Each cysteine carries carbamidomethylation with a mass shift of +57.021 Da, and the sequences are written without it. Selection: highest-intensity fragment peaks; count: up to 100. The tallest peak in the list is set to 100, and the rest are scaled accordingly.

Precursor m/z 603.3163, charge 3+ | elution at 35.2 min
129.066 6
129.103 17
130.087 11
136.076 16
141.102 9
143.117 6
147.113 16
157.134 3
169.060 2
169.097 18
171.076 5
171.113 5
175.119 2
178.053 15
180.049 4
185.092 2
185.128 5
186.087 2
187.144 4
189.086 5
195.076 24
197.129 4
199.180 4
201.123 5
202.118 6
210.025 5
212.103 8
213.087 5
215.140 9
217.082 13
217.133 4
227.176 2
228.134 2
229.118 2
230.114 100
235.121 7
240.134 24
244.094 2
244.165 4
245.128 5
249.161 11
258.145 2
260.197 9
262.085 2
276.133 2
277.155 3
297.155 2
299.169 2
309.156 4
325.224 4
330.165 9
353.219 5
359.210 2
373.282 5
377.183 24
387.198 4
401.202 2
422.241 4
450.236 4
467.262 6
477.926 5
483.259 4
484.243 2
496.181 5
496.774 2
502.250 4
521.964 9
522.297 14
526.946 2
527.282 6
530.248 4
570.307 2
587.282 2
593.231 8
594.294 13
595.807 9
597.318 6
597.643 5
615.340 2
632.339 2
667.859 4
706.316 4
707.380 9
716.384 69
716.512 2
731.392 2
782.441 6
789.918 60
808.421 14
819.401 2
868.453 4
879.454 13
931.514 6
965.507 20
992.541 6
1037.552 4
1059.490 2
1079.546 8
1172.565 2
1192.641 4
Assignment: TQFPAALNPHQDDILK
Probability correct: 0.99
Alternative assignments: n/a
Molecular formula: C81H126N22O25 | Precursor error: +0.3 ppm | Intensity explained: 63% | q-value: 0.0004 | Source protein: Small ribosomal subunit protein uS2 (rpsA, Q55BY1) | Protein's organism: Dictyostelium discoideum | Order not shown by the fragments: T1-Q2, Q11-D13
Ion assignments:
mz,ion
230.114,b2
716.384,y13 2+
789.918,y14 2+
240.134,PAA internal
377.183,b3
965.507,y8
169.097,PA internal
129.103,y1-H2O
147.113,y1
130.087,y1-NH3
141.102,PA-CO internal
707.380,y13-H2O 2+
260.197,y2
593.231,PHQDD internal
212.103,b2-H2O
1079.546,y9
235.121,PH internal
597.318,precursor-H2O 3+
467.262,PAALN internal
202.118,a2
373.282,y3
213.087,b2-NH3
245.128,FP internal
201.123,DI-CO internal
477.926,y13 3+
353.219,PAAL internal
496.181,HQDD internal
185.128,AL internal
597.643,precursor-NH3 3+
667.859,y12 2+
483.259,y8 2+
706.316,PHQDDI internal
868.453,y7
187.144,y3 2+
199.180,IL-CO internal
1192.641,y10
217.133,FP-CO internal
157.134,AL-CO internal
731.392,y6
632.339,y11 2+
228.134,LN internal
526.946,y14 3+
299.169,ALN internal
276.133,QF internal
244.094,QD internal
227.176,IL internal
229.118,DI internal

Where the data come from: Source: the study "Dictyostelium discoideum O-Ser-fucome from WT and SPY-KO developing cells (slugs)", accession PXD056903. Organism(s): Dictyostelium discoideum. The sample: strain: AX3; genotype: wild type; treatment: immunoprecipitation with anti-O-Ser-fucose antibody; extract: anti-FOS immunoprecipitate. Cleavage enzyme: trypsin. Recorded with HCD fragmentation (instrument: Q Exactive Plus).